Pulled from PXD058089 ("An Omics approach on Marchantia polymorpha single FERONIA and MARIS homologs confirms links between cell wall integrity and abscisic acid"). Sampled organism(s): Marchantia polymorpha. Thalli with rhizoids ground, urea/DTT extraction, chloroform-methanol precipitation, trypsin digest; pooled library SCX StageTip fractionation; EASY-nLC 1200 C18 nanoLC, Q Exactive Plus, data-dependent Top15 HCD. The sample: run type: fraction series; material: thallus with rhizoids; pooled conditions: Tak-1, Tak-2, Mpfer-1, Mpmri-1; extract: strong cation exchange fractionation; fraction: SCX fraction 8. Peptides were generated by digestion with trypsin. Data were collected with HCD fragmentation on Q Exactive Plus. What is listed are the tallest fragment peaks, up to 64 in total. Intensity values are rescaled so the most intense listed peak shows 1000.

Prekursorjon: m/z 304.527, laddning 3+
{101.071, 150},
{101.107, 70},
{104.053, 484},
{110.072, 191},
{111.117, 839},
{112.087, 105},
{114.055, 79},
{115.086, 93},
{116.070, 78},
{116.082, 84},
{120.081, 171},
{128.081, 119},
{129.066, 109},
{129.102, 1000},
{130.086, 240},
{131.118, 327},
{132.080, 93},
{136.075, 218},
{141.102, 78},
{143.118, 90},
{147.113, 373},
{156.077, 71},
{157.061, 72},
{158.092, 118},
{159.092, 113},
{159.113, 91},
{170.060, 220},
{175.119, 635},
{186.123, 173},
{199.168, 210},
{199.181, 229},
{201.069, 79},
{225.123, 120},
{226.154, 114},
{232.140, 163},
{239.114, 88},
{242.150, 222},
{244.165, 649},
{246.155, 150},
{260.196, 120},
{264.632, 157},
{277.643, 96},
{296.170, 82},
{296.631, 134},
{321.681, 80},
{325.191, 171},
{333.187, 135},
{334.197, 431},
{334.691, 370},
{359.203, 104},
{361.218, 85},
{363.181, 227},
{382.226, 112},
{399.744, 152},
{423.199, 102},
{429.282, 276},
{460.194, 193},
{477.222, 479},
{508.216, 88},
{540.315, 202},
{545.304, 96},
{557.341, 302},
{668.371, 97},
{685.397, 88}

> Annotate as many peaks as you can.
147.11 -> y1+ +K; 244.17 -> y2+ +P; 429.28 -> y4+ +GK; 557.34 -> y5+ +Q; 685.40 -> y6+ +Q; 399.74 -> y7++ +L; 540.32 -> b5+; 129.10 -> y1-H2O+; 130.09 -> y1-NH3+; 226.15 -> y2-H2O+; 668.37 -> y6-NH3+; 334.69 -> y6-NH3++; 199.18 -> a2+; 101.07 -> immonium Q; 101.11 -> immonium K

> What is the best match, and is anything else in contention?
LLQQGKPK (confidence 99%)

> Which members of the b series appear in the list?
b5.

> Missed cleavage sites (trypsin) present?
No missed cleavages.

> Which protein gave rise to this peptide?
Sulfate/thiosulfate import ATP-binding protein CysA (cysA, P10091), residues 211 to 218.

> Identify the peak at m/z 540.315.
m/z 540.315, ion b5+, the first 5 residues (LLQQG), charge 1+.